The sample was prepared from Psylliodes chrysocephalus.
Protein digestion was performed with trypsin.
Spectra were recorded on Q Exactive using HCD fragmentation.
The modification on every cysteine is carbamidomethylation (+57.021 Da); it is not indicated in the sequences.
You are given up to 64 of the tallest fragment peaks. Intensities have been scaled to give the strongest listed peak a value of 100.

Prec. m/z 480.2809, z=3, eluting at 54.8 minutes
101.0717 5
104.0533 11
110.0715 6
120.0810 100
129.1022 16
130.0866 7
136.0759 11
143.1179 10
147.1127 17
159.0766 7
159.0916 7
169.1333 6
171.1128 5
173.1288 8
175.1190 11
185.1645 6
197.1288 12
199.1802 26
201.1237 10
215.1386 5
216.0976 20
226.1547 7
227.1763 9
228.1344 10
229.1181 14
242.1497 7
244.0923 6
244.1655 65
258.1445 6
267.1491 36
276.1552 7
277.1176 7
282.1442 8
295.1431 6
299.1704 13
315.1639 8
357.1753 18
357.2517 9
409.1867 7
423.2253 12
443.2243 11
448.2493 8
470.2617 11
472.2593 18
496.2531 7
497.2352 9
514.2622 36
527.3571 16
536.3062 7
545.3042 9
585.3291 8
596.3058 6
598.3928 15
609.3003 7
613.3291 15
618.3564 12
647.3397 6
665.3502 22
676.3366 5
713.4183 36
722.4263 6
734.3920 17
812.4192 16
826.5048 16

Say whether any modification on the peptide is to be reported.
None to report.

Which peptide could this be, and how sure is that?
SQVQAVIDAGLLPK, probability 99%

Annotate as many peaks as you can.
101.0717 imm(Q), 129.1022 y1-H2O, 130.0866 y1-NH3, 147.1127 y1, 216.0976 b2, 226.1547 y2-H2O, 242.1497 int AGL, 244.0923 int DAG, 244.1655 y2, 299.1704 int VQA, 315.1639 b3, 357.1753 int IDAG, 357.2517 y3, 443.2243 b4, 496.2531 b5-H2O, 497.2352 b5-NH3, 514.2622 b5, 527.3571 y5, 596.3058 b6-NH3, 598.3928 y6, 613.3291 b6, 713.4183 y7, 826.5048 y8

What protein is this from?
Importin subunit alpha (PSYICH_LOCUS13684, A0A9P0GFE4), residues 356 to 369.

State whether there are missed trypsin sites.
Missed cleavages: none.

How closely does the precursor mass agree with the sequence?
Calculated m/z: 480.2803; error: +1.2 ppm.